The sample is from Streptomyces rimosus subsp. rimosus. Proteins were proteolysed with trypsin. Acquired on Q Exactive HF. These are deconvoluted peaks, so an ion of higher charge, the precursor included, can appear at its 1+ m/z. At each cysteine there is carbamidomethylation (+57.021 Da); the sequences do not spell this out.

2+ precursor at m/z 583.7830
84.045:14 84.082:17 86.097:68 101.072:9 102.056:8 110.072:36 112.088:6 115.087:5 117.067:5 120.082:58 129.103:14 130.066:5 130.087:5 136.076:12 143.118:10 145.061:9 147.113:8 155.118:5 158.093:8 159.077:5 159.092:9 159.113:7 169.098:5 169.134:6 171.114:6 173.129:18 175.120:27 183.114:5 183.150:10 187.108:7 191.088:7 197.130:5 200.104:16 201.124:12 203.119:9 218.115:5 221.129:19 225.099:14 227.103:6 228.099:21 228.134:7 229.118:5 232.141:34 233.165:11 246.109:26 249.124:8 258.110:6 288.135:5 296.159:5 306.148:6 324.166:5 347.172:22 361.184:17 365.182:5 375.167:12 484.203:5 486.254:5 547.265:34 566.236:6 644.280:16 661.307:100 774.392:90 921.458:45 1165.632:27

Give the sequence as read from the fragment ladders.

The 2+ precursor ion, m/z 583.7830, has neutral mass 1165.551 Da.

We read the y series from the C-terminus, starting from water plus a proton (19.018):
y1 175.120: +156.102 = R
y2 232.141: +57.021 = G
y3 361.184: +129.043 = E
y4 547.265: +186.081 = W
y5 661.307: +114.042 = N
y6 774.392: +113.085 = L/I
y7 921.458: +147.066 = F
Delta mass, final y ion to intact peptide (MH+): 245.10 = possibly M + N (order not shown)

With a proton (1.007) as the starting point, the b ladder from the N-terminus reads:
b2 145.061: +144.054 = possibly G + S (order not shown)
b3 246.109: +101.048 = T

That gives [gap 144.054]TFLNWEGR; these steps do not settle the rest. Leu and Ile weigh the same, so both are written L.

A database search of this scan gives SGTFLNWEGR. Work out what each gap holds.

144.054: SG, 144.053 by calculation
The peptide's calculated mass is 1165.552 Da.

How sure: confident
Peak labels:
y1: 175.120
y2: 232.141
y3: 361.184
y4: 547.265
y5: 661.307
y6: 774.392
y7: 921.458
b2: 145.061
b3: 246.109
y1-NH3: 158.093
y5-NH3: 644.280
b3-H2O: 228.099
b4-H2O: 375.167
a2: 117.067
a3: 218.115
int. GT: 159.077
int. TF-CO: 221.129
int. LN: 228.134
int. TF: 249.124
int. GTF-H2O: 288.135
int. GTF: 306.148
Imm-E-H2O: 84.045
Imm-L/I: 86.097
Imm-E: 102.056
Imm-R-NH3: 112.088
Imm-F: 120.082
Imm-W: 159.092